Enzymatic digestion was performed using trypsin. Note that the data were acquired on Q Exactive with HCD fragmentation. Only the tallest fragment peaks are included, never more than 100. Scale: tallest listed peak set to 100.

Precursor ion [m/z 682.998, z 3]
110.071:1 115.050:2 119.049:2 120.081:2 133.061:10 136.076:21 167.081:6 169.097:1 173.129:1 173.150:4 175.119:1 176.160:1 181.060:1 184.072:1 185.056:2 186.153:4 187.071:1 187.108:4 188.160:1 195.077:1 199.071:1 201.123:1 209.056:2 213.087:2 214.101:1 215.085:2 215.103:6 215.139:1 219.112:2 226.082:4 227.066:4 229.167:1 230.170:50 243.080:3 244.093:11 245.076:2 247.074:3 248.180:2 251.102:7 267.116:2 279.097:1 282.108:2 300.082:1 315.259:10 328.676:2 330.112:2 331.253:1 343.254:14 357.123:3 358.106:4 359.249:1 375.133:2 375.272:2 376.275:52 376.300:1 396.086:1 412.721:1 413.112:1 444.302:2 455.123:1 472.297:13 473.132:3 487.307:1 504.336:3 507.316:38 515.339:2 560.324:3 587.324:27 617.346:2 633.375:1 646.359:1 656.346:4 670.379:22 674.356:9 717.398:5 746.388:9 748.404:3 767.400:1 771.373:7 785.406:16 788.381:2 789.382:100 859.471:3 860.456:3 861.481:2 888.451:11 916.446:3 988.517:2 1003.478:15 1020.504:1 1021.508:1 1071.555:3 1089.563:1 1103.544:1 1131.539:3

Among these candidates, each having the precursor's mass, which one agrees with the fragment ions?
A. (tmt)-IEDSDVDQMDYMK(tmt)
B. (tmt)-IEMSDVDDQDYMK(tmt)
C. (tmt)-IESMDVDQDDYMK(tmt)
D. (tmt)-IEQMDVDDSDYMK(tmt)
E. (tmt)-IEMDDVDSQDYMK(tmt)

A fits best. b and y ion matches: 13 for A, 6 for B, 6 for C, 6 for D and 6 for E.

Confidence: confident, 99%
Explained peaks: 376.275 y(1)+, 507.316 y(2)+, 670.379 y(3)+, 785.406 y(4)+, 916.446 y(5)+, 343.254 b(1)+, 472.297 b(2)+, 587.324 b(3)+, 674.356 b(4)+, 789.382 b(5)+, 888.451 b(6)+, 1003.478 b(7)+, 1131.539 b(8)+, 359.249 y(1)-NH3+, 767.400 y(4)-H2O+, 656.346 b(4)-H2O+, 771.373 b(5)-H2O+, 315.259 a(1)+, 444.302 a(2)+, 646.359 a(4)+, 860.456 a(6)+, 1103.544 a(8)+, 187.108 int(DV-CO), 215.103 int(DV), 227.066 int(ED-H2O), 244.093 int(DQ), 245.076 int(ED), 247.074 int(MD), 251.102 int(DY-CO), 279.097 int(DY), 375.133 int(DQM), 136.076 imm Y, 230.170 tag ion